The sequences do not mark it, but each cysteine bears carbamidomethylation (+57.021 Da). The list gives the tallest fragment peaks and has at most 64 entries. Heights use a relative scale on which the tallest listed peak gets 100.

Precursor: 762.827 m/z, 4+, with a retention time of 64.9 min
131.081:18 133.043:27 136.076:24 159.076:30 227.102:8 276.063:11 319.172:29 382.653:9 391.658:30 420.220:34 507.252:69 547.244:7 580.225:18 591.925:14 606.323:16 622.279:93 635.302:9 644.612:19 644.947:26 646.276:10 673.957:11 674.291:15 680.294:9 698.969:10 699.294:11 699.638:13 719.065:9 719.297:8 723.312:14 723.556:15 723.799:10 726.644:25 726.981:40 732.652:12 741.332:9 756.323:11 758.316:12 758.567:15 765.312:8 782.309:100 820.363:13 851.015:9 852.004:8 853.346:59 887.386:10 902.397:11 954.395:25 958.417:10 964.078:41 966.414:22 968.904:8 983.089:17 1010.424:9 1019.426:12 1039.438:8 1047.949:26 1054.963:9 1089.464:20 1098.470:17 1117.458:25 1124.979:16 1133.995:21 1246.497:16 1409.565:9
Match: TGPELHACKESEYHYEYTACDSTGSR [confident]
Modified residues: only the fixed ones
Chemical formula: C127H186N36O48S2
Monoisotopic mass: 3047.2662 Da
Intensity explained: 73%
Protein: Endosome/lysosome-associated apoptosis and autophagy regulator 1 (ELAPOR1, Q6UXG2)
Residues: 42-67
Taxon: Homo sapiens
Neutral mass: 3047.279 Da
Order taken from the database: P3-L5, H6-H14, G24-R26
Peak labels: 782.309 y7, 622.279 y6, 507.252 y5, 853.346 y8, 964.078 y24^3+, 420.220 y4, 159.076 b2, 391.658 y7^2+, 319.172 y3, 133.043 Imm-C(cam), 644.947 b16^3+ M+1, 1047.949 b17^2+, 954.395 y9, 1117.458 y10, 136.076 Imm-Y, 966.414 b16^2+, 1133.995 b19^2+, 1089.464 b18-H2O^2+, 644.612 b16^3+, 131.081 a2, 1098.470 b18^2+, 983.089 y25^3+, 1246.497 y11, 1124.979 b19-H2O^2+, 758.567 p-NH3^4+, 820.363 b14^2+, 758.316 p-H2O^4+, 732.652 b18^3+, 756.323 b19^3+, 276.063 int. CD, 698.969 b17^3+, 851.015 y21^3+, 1409.565 y12, 382.653 y7-H2O^2+, 227.102 int. PE, 1039.438 b17-NH3^2+, 547.244 b14^3+

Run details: The sample comes from Homo sapiens. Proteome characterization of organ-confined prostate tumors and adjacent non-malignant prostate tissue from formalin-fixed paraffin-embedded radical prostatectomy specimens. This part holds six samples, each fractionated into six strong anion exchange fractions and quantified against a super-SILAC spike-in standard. Fragmentation: HCD.